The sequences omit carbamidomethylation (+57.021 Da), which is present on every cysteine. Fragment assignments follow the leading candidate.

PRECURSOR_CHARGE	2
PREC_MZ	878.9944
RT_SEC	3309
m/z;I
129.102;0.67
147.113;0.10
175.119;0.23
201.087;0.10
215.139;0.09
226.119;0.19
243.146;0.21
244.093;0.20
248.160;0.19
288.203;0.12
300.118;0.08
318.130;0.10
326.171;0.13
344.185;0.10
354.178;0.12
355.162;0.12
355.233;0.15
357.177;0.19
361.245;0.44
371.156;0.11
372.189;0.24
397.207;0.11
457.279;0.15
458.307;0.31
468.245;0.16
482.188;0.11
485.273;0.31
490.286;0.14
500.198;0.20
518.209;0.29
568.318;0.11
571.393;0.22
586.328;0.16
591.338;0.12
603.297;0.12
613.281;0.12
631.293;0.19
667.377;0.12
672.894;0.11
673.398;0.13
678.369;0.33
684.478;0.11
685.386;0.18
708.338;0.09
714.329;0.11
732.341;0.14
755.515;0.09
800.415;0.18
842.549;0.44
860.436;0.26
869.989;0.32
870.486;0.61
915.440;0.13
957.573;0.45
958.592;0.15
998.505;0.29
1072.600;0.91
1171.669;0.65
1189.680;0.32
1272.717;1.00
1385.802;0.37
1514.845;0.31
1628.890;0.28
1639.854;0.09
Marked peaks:
y1	175.119
y2	288.203
y4	458.307
y5	571.393
y6	684.478
y7	755.515
y8	842.549
y9	957.573
y10	1072.600
y11	1171.669
y12	1272.717
y13	1385.802
y14	1514.845
y15	1628.890
b2	243.146
b3	372.189
b4	485.273
b6	685.386
b7	800.415
b8	915.440
b2-NH3	226.119
b3-H2O	354.178
b3-NH3	355.162
b4-NH3	468.245
b6-H2O	667.377
a4	457.279
parent-H2O++	869.989
parent-NH3++	870.486
internal LT	215.139
internal NE	244.093
internal ELT-H2O	326.171
internal ELT	344.185
internal AIIG	355.233
internal NEL	357.177
y9 13C	958.592
Suggested sequence: KNELTVDDSAIIGIIR (prob. 0.99)
Formula: C76H133N21O26; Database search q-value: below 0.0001; From protein: Lon protease (lon, A0A6L9JIZ3); Residues: 518-533; Neutral mass: 1755.974 Da; Stretches of unproven order: G13-I14

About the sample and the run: Taxonomy: Photorhabdus laumondii. Proteins were proteolysed with trypsin. Which instrument? Q Exactive.